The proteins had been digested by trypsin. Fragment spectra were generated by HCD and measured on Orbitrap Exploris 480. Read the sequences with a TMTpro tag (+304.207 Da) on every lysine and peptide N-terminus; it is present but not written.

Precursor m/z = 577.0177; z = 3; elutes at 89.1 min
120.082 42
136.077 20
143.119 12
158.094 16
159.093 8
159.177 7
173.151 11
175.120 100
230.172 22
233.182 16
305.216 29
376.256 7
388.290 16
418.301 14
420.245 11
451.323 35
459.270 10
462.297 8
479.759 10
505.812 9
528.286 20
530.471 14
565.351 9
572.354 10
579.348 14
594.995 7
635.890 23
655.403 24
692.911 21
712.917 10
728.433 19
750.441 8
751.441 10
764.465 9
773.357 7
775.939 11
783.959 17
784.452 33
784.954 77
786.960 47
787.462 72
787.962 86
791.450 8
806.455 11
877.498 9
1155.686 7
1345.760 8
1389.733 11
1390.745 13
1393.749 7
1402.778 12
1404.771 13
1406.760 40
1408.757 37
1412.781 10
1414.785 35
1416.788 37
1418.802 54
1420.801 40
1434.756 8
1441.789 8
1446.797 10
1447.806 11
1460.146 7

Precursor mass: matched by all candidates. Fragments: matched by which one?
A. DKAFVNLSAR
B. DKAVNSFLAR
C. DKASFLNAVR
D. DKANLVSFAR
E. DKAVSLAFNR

The answer is DKASFLNAVR, option C. Per candidate, the matched b and y ions number 6 for A, 6 for B, 13 for C, 6 for D and 6 for E.

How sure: confident, 99%
Identified fragments: [(120.082, "immonium F"), (158.094, "y1-NH3"), (175.120, "y1"), (305.216, "intact tag"), (420.245, "b1"), (459.270, "y4"), (462.297, "b3^2"), (505.812, "b4^2"), (572.354, "y5"), (579.348, "b5^2"), (635.890, "b6^2"), (655.403, "y9^2"), (692.911, "b7^2"), (728.433, "b8^2"), (806.455, "y7"), (877.498, "y8")]